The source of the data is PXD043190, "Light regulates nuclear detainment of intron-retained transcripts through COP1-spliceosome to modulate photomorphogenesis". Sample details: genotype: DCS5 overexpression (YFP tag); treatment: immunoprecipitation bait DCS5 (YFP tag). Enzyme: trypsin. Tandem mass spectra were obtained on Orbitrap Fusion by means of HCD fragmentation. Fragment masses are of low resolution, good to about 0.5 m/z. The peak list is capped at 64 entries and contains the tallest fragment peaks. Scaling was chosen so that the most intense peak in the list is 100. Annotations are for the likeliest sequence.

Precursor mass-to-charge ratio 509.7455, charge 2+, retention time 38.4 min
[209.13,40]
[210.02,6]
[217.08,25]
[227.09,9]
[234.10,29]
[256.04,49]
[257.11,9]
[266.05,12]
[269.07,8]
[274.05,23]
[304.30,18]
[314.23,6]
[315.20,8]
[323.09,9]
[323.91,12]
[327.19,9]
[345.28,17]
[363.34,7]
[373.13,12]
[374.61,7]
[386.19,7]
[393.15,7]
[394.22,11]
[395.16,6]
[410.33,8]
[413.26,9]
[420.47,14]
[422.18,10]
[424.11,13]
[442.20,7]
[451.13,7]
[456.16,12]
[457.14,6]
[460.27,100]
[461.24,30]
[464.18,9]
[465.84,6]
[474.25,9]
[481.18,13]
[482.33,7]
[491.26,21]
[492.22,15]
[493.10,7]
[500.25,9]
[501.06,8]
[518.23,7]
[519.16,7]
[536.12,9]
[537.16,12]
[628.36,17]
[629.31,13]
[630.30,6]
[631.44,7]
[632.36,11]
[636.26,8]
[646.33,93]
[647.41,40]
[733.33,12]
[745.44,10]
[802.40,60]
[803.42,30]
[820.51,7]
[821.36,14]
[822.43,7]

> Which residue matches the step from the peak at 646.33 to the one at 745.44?
The difference is 99.11, which corresponds to valine (V), residue mass 99.07.

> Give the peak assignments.
217.08 is b2, 234.10 is y2, 256.04 is b3-H2O, 274.05 is b3, 373.13 is b4, 442.20 is y4-H2O, 460.27 is y4, 461.24 is y4 M+1, 646.33 is y5, 647.41 is y5 M+1, 745.44 is y6, 802.40 is y7, 803.42 is y7 M+1

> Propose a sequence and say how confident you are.
DTGVWPESK (confident)

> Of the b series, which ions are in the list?
b2, b3 and b4.